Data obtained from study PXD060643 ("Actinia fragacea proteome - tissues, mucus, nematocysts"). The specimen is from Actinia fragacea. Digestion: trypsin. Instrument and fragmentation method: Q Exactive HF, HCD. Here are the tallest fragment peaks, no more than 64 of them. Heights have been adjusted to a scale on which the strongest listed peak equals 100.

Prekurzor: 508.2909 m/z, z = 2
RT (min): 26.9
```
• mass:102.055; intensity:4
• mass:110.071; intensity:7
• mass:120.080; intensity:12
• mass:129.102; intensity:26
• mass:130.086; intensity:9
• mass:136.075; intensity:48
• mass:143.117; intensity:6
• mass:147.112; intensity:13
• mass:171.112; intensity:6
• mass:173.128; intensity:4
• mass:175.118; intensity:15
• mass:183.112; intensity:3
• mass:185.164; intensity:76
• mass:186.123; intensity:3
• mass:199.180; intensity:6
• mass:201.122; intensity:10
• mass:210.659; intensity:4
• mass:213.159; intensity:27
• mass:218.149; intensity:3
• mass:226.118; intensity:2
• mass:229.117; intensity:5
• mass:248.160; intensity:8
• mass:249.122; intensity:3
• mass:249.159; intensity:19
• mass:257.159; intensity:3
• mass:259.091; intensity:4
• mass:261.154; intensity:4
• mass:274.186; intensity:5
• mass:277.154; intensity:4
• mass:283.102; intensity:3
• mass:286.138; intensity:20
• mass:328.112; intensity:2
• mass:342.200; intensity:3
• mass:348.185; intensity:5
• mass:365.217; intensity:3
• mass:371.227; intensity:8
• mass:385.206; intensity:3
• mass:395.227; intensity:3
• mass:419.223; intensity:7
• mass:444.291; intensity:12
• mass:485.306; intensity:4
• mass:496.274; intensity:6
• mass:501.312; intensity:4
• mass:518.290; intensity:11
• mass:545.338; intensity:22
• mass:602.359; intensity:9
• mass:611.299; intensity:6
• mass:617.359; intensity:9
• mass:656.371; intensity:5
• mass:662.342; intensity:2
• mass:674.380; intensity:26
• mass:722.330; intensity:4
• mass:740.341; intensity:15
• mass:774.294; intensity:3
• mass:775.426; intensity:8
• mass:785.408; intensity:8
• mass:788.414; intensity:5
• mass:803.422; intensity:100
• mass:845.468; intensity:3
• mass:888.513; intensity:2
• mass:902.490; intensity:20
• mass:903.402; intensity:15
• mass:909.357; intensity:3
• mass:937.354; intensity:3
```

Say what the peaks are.
y1-H2O: 129.102
y9: 902.490
b3: 286.138
y1: 147.112
y5: 518.290
y6: 617.359
y1-NH3: 130.086
y4: 419.223
a2: 143.117
b2: 171.112
y3: 348.185
y2: 261.154
y8: 845.468

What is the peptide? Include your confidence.
1. LGDIVVASNK - high

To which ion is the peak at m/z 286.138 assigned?
m/z: 286.138 | Ion: b3 | Description: the first 3 residues (LGD), charge 1+

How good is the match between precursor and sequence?
The error is -3.7 ppm, given a calculated m/z of 508.2928.

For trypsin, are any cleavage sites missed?
Missed sites: 0.